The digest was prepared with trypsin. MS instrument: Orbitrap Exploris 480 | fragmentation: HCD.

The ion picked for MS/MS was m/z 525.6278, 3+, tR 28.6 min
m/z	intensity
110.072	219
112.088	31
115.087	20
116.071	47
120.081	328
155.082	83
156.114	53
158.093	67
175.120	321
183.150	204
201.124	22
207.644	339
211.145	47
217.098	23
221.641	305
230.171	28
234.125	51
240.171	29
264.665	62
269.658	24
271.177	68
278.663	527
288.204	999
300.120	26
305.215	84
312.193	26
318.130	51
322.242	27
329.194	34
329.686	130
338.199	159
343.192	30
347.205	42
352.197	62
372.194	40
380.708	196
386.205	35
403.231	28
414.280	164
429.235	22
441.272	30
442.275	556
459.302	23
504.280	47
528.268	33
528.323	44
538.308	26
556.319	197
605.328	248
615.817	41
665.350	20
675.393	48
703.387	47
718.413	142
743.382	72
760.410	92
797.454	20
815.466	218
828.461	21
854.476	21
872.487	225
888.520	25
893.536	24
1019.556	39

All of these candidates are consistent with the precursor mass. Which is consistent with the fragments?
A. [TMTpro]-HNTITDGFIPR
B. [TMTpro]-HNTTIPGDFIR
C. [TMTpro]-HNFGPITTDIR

Select C ([TMTpro]-HNFGPITTDIR).

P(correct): 0.99
Explained peaks:
- y2, 288.204
- b1, 442.275
- b2++, 278.663
- F immonium, 120.081
- y1, 175.120
- b1++, 221.641
- y5, 605.328
- y8, 872.487
- H immonium, 110.072
- y7, 815.466
- PI-CO internal, 183.150
- b2, 556.319
- b4++, 380.708
- a1, 414.280
- y6, 718.413
- b4, 760.410
- intact tag, 305.215
- GP internal, 155.082
- b4-NH3, 743.382
- y2-NH3, 271.177
- y1-NH3, 158.093
- b3++, 352.197
- TTD internal, 318.130
- a3, 675.393
- PI internal, 211.145
- b3, 703.387
- y4, 504.280
- a2, 528.323
- b4-NH3++, 372.194
- y9, 1019.556
- y3-NH3, 386.205
- PITTD internal, 528.268
- R-NH3 immonium, 112.088
- b3-H2O++, 343.192
- y3, 403.231
- PIT internal, 312.193
- TTD-H2O internal, 300.120
- b2-H2O, 538.308
- b2-H2O++, 269.658
- b5++, 429.235
- y8-H2O, 854.476
- y7-H2O, 797.454